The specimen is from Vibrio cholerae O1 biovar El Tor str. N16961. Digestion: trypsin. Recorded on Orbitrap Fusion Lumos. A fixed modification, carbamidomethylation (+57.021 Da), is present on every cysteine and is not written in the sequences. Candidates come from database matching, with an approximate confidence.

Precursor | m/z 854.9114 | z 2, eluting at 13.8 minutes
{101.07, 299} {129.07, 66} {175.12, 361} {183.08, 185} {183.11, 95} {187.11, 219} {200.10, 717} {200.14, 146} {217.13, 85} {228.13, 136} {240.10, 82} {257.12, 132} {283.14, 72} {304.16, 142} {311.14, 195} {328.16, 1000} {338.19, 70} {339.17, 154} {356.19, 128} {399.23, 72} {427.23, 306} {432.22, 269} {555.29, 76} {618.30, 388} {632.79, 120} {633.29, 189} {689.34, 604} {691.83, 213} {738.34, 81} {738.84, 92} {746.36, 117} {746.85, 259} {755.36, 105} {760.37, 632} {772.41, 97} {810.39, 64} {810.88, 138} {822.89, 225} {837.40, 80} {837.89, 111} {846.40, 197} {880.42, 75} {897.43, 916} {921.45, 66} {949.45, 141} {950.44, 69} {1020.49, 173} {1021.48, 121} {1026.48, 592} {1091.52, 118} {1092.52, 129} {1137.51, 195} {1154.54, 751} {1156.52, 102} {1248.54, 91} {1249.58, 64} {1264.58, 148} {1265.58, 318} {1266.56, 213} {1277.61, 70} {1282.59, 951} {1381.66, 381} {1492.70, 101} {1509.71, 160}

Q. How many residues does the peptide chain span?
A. 14 amino acid residues.

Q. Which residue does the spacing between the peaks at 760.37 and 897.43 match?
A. Between the peaks lies a gap of 137.06, matching histidine (H), for which the residue mass is 137.06.

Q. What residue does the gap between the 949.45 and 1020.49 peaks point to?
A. The two peaks differ by 71.04; this matches alanine (A), residue mass 71.04.

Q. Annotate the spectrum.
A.
- 175.12: y1
- 304.16: y2
- 432.22: y3
- 618.30: y4
- 689.34: y5
- 760.37: y6
- 897.43: y7
- 1026.48: y8
- 1154.54: y9
- 1282.59: y10
- 1381.66: y11
- 1509.71: y12
- 755.36: y12++
- 200.10: b2
- 328.16: b3
- 427.23: b4
- 555.29: b5
- 949.45: b8
- 1020.49: b9
- 1091.52: b10
- 1277.61: b11
- 1137.51: y9-NH3
- 1264.58: y10-H2O
- 632.79: y10-H2O++
- 633.29: y10-NH3++
- 1492.70: y12-NH3
- 746.36: y12-H2O++
- 746.85: y12-NH3++
- 810.39: y13-H2O++
- 810.88: y13-NH3++
- 183.08: b2-NH3
- 311.14: b3-NH3
- 399.23: a4
- 846.40: precursor-NH3++
- 200.14: internal QV-CO
- 228.13: internal QV
- 257.12: internal QQ
- 356.19: internal QQV
- 101.07: immonium Q
- 1092.52: b10 isotope

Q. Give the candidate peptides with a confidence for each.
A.
1. AQQVQQEHAAWQER, 99%

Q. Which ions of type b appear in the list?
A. b2, b3, b4, b5, b8, b9, b10 and b11.